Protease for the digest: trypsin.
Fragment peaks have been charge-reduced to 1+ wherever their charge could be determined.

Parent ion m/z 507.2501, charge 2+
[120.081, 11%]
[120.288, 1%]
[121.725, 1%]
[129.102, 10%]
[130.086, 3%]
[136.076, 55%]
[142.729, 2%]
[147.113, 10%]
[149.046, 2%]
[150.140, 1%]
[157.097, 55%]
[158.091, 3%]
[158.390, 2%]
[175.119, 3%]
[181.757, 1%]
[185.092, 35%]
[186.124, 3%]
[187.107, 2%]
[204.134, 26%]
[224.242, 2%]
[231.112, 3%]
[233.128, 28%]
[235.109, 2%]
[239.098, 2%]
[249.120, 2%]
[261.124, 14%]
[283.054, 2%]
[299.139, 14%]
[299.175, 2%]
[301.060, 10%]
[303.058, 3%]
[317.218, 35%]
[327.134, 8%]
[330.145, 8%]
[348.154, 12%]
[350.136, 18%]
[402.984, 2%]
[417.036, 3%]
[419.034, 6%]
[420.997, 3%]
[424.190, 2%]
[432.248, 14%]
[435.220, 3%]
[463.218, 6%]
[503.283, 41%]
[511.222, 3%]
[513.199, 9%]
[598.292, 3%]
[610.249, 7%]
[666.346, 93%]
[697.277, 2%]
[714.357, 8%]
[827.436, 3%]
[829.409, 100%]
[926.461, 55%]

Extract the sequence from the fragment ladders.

The precursor sits at m/z 507.2501 with charge 2+, so the neutral mass is 1012.486 Da.

y series from the C-terminal end, starting value H2O + H+ (19.018):
y1 147.113: +128.095 = K
y2 204.134: +57.021 = G
y3 317.218: +113.084 = L/I
y4 432.248: +115.030 = D
y5 503.283: +71.035 = A
y6 666.346: +163.063 = Y
y7 829.409: +163.063 = Y
y8 926.461: +97.052 = P
The last y ion falls 87.03 short of MH+, which corresponds to S

b series, reading in from the N-terminus, initial value a proton (1.007):
b2 185.092: +184.085 = a gap consistent with P + S
b3 348.154: +163.062 = Y
b4 511.222: +163.068 = Y
b6 697.277: +186.055 = a gap consistent with A + D, or E + G
From the final b ion to the full peptide (MH+, water subtracted): 298.21 = a gap that this step does not resolve

The match is SPYYADLGK (calculated mass 1012.487 Da). Caveat: nothing in these steps tells L from I.

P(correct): 0.99
Peaks accounted for:
147.113 y1
204.134 y2
317.218 y3
432.248 y4
503.283 y5
666.346 y6
829.409 y7
926.461 y8
185.092 b2
348.154 b3
511.222 b4
697.277 b6
129.102 y1-18
130.086 y1-17
186.124 y2-18
187.107 y2-17
330.145 b3-18
157.097 a2
233.128 int(PY-28)
235.109 int(YA)
261.124 int(PY)
299.139 int(YY-28)
327.134 int(YY)
350.136 int(YAD)
463.218 int(YADL)
513.199 int(YYAD)
610.249 int(PYYAD)
136.076 imm. Y